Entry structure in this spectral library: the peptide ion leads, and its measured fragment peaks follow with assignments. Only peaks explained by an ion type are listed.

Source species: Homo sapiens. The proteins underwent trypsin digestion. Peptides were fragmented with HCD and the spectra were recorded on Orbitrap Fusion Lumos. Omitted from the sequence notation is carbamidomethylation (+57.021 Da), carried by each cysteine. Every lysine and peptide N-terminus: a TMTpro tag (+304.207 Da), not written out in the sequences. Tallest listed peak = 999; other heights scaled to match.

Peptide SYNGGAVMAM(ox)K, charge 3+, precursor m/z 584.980
267.682[100] (y2-CH4SO++),
299.681[92] (y2++),
303.201[92] (y3-CH4SO++),
305.214[67] (whole tag),
335.200[91] (y3++),
392.246[57] (b1+),
400.720[40] (y4++),
451.320[416] (y1+),
534.357[200] (y2-CH4SO+),
555.310[58] (b2+),
598.355[237] (y2+),
605.394[262] (y3-CH4SO+),
669.352[54] (b3+),
669.392[267] (y3+),
736.435[186] (y4-CH4SO+),
783.395[386] (b5+),
800.432[164] (y4+),
826.438[161] (a6+),
837.406[59] (b6-NH3+),
854.432[999] (b6+),
925.505[47] (a7+),
953.501[323] (b7+)
Posterior probability: 99%